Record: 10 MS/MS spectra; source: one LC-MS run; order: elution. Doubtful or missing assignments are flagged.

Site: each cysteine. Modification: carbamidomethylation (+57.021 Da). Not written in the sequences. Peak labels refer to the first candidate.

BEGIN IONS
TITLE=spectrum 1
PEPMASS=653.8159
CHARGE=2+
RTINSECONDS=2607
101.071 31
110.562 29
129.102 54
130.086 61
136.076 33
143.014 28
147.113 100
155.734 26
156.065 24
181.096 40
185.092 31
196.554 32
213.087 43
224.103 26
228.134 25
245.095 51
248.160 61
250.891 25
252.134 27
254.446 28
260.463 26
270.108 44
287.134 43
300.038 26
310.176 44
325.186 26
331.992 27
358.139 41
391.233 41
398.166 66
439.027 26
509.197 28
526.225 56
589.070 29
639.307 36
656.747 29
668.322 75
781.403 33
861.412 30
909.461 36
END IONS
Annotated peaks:
147.113	y1
398.166	b4
130.086	y1-NH3
526.225	b5
129.102	y1-H2O
270.108	b3
287.134	internal SAQ
909.461	y9
781.403	y8
101.071	imm. Q
509.197	b5-NH3
Top candidate: [Gln->pyro-Glu]-QSAQQKASSSSSK - 90%

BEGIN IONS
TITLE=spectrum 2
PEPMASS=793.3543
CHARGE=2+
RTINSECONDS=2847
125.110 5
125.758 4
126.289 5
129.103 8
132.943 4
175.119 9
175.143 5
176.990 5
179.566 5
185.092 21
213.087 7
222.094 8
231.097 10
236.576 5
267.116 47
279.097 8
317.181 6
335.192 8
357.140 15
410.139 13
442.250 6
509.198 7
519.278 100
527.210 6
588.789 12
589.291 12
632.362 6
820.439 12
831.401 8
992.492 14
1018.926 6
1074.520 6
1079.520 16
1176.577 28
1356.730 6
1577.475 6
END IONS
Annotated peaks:
519.278	y5
267.116	a2
1176.577	y12
185.092	internal PS
1079.520	y11
357.140	internal DPSG
992.492	y10
410.139	b3
589.291	y12 2+ isotope
820.439	y8
588.789	y12 2+
335.192	y3
279.097	internal YD
129.103	y1-H2O
213.087	internal DP
632.362	y6
317.181	y3-H2O
Top candidate: MYDPSGDSTIPSTSK - 99%
Protein's organism: Sparus aurata

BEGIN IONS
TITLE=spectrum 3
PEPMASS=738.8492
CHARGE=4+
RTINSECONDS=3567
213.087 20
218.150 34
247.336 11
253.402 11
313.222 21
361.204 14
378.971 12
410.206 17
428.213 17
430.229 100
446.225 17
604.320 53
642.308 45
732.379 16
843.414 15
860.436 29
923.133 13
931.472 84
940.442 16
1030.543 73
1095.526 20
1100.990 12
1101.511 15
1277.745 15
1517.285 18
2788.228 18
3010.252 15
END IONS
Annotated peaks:
430.229	y4
642.308	y6
218.150	y2
313.222	b3
1095.526	y10
2788.228	b25-H2O
940.442	y16 2+
Top candidate: AKIDDADDTKPEEWDKPENIPDPDAK - 60%

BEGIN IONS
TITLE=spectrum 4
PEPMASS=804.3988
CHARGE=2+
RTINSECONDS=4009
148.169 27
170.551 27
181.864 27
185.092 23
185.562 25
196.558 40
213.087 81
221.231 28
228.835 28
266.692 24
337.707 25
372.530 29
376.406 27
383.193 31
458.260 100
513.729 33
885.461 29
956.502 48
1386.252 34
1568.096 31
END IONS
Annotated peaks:
458.260	y4
956.502	y9
383.193	internal PDVA
885.461	y8
Top candidate: GAPDPDVADAQIPVDK - 60%

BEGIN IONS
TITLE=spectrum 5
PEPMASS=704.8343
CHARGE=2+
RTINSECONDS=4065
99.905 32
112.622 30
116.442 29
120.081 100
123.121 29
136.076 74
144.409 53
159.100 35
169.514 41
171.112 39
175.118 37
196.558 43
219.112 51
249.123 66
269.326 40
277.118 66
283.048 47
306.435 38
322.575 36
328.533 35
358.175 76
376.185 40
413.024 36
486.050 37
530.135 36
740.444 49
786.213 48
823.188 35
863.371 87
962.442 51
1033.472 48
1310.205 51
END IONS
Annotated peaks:
120.081	imm. F
863.371	y7
358.175	b3-H2O
249.123	a2
277.118	b2
962.442	y8
1033.472	y9
376.185	b3
175.118	y1
Top candidate: EFVAVTDVDEER - 90%
Protein's organism: Sparus aurata

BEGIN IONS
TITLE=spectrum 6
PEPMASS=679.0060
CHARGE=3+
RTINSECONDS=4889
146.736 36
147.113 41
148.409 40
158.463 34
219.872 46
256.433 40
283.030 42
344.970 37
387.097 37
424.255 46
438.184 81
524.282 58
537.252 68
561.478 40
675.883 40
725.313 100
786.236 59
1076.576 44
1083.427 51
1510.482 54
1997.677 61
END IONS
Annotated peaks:
725.313	y6
438.184	y3
537.252	y4
1083.427	y9
424.255	internal PNLV
147.113	y1
Top candidate: TKPNLVVTVDDQGMVCMK - 90%
Protein's organism: Sparus aurata

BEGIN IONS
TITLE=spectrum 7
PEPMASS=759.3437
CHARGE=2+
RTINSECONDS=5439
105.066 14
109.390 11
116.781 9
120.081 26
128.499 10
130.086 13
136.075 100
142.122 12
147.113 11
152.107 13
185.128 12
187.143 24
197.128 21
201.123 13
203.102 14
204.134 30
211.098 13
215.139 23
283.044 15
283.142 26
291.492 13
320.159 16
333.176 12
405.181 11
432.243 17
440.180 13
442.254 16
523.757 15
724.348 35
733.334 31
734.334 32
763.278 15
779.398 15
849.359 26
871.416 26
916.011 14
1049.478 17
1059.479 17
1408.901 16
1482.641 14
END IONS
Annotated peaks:
136.075	imm. Y
724.348	y6
204.134	y2
871.416	y7
120.081	imm. F
187.143	a2
215.139	b2
197.128	b2-H2O
432.243	y4
1059.479	y9
130.086	y1-NH3
440.180	internal FYE
333.176	y3
147.113	y1
Top candidate: LTEDGMFYEVEGK - 99%
Protein's organism: Sparus aurata

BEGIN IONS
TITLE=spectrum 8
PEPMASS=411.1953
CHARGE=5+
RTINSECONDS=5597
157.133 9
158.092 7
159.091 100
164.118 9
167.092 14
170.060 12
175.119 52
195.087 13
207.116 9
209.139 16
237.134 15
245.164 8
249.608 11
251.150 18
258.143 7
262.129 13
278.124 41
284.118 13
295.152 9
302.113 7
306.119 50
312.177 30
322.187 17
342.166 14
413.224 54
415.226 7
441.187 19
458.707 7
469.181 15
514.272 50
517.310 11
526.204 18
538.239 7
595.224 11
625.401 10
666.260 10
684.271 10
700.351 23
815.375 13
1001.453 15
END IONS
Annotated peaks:
159.091	imm. W
413.224	y3
175.119	y1
306.119	b3-H2O
514.272	y4
312.177	y2
700.351	y5
251.150	internal LH
526.204	b5-H2O
322.187	internal ALH
209.139	internal HV-CO
469.181	b4-H2O
237.134	internal HV
1001.453	y7
342.166	y5-NH3 2+
167.092	internal GH-CO
195.087	internal GH
815.375	b8
684.271	b7-H2O
207.116	y3 2+
295.152	y2-NH3
302.113	internal WD
158.092	y1-NH3
538.239	internal HVWD
Top candidate: EGHYGSALHVWDWTTHR - 90%
Protein's organism: Sparus aurata

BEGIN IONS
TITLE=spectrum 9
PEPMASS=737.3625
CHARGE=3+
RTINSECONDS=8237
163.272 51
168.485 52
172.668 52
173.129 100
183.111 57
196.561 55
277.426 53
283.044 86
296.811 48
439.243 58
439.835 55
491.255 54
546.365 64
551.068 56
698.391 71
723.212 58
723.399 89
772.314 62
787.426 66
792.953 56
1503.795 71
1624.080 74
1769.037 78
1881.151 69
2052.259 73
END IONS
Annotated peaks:
723.399	y6
772.314	b7
439.243	y8-H2O 2+
Top candidate: QTNDAQNVMAELTAFQTVTK - 60%

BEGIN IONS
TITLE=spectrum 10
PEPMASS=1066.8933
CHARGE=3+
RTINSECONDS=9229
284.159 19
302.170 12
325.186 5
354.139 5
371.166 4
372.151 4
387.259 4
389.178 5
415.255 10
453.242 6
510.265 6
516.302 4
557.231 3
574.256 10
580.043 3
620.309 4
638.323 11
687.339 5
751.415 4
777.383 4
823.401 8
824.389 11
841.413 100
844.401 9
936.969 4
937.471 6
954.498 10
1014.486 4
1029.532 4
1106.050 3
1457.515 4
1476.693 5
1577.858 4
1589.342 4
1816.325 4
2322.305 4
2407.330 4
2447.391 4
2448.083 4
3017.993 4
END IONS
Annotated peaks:
841.413	y9
284.159	b3-H2O
302.170	b3
824.389	y9-NH3
954.498	y10
415.255	b4
574.256	y6
844.401	b9-H2O
453.242	internal PGLGQ
937.471	y10-NH3
510.265	internal PGLGQG
325.186	internal PIN
687.339	y7
389.178	y4
387.259	a4
372.151	y4-NH3
516.302	b5
371.166	y4-H2O
557.231	y6-NH3
Top candidate: STLITDGSSPINLFTTANGLLGALPGLGQGQGQ - 90%
Protein's organism: Sparus aurata

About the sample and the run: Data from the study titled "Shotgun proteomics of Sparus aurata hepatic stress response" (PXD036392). The sample analysed here came from Sparus aurata. Enzyme: trypsin. Tandem mass spectra were obtained on Q Exactive.